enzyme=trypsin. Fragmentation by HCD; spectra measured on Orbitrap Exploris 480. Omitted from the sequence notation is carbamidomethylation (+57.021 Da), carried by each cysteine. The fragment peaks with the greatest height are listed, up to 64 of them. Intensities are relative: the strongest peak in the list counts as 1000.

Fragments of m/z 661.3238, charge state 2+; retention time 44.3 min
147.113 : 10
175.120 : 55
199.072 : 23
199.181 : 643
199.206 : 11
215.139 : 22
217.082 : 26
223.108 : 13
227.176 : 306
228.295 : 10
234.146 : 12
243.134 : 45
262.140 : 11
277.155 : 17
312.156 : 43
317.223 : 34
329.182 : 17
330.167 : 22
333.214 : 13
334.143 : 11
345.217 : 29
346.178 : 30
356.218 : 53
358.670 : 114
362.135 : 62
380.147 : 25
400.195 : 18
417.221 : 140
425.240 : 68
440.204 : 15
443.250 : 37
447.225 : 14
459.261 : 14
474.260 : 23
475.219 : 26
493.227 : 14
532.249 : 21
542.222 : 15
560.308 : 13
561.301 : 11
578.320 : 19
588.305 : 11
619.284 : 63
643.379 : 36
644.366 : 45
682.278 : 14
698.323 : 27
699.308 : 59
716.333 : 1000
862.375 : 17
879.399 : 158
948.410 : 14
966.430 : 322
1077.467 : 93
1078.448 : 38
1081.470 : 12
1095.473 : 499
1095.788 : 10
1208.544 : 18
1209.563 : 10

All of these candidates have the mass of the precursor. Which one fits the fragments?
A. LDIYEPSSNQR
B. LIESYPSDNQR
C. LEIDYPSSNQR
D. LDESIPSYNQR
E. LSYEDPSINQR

B; LIESYPSDNQR. Match counts for b and y ions: 3 for A, 13 for B, 6 for C, 3 for D and 4 for E.

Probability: 99%
Annotation: y1 (175.120) | int. ES-H2O (199.072) | a2 (199.181) | int. IE-CO (215.139) | int. ES (217.082) | b2 (227.176) | int. IE (243.134) | int. IES-H2O (312.156) | int. IES (330.167) | b3 (356.218) | y6²⁺ (358.670) | int. ESY-H2O (362.135) | int. ESY (380.147) | y3-NH3 (400.195) | y3 (417.221) | b4-H2O (425.240) | y7²⁺ (440.204) | b4 (443.250) | int. IESY (493.227) | y4 (532.249) | int. PSDNQ (542.222) | b5-H2O (588.305) | y5 (619.284) | y6-H2O (698.323) | y6-NH3 (699.308) | y6 (716.333) | y7-NH3 (862.375) | y7 (879.399) | y8 (966.430) | y9-H2O (1077.467) | y9-NH3 (1078.448) | y9 (1095.473)